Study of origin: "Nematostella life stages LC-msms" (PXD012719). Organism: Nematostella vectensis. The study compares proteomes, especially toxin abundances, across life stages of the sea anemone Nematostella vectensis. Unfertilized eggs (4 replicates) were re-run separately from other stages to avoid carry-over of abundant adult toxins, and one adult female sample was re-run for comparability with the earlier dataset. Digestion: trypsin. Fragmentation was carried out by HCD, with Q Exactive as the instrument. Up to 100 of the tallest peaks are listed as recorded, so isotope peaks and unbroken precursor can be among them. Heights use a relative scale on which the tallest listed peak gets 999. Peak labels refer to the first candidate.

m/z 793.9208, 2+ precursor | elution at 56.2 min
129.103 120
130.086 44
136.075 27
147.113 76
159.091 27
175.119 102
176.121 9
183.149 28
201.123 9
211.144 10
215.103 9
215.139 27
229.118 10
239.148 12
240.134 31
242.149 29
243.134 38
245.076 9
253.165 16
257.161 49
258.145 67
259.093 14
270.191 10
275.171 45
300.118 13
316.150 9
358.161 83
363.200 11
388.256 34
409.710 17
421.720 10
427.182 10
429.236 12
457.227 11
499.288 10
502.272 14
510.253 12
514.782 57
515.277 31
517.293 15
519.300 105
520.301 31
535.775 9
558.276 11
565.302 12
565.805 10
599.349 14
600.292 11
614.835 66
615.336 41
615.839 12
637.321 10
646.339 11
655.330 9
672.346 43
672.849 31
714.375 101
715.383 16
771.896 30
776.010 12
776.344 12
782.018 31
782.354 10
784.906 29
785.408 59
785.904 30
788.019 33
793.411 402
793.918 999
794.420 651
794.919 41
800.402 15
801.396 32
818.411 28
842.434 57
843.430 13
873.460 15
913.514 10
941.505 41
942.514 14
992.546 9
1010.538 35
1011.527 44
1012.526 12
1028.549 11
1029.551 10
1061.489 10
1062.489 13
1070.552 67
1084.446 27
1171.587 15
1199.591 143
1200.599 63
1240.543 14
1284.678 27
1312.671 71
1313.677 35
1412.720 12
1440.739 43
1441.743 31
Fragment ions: 147.113 y1 | 275.171 y2 | 388.256 y3 | 517.293 y4 | 646.339 y5 | 873.460 y7 | 270.191 b2 | 599.349 b5 | 714.375 b6 | 842.434 b7 | 421.720 b7++ | 941.505 b8 | 1070.552 b9 | 535.775 b9++ | 1199.591 b10 | 600.292 b10++ | 1312.671 b11 | 1440.739 b12 | 129.103 y1-H2O | 130.086 y1-NH3 | 257.161 y2-H2O | 258.145 y2-NH3 | 499.288 y4-H2O | 1171.587 y10-NH3 | 253.165 b2-NH3 | 913.514 a8 | 1284.678 a11 | 784.906 prec-H2O++ | 785.408 prec-NH3++ | 793.918 prec++ | 316.150 internal TVD | 358.161 internal VEE | 715.383 b6 isotope | 785.904 prec-NH3++ isotope | 794.420 prec++ isotope | 794.919 prec++ 2nd isotope | 942.514 b8 isotope | 1200.599 b10 isotope | 1313.677 b11 isotope | 1441.743 b12 isotope
Ranking:
1. IRETVDQVEELQK (prob. 0.99)
PTMs: none | Chemical formula: C67H115N19O25 | Monoisotopic mass: 1585.8312 Da | Intensity explained: 64% | Cleavages seen: 9 of 12 | Protein: Dynein heavy chain, cytoplasmic (NEMVEDRAFT_v1g241316, A7RXA1) | Species: Nematostella vectensis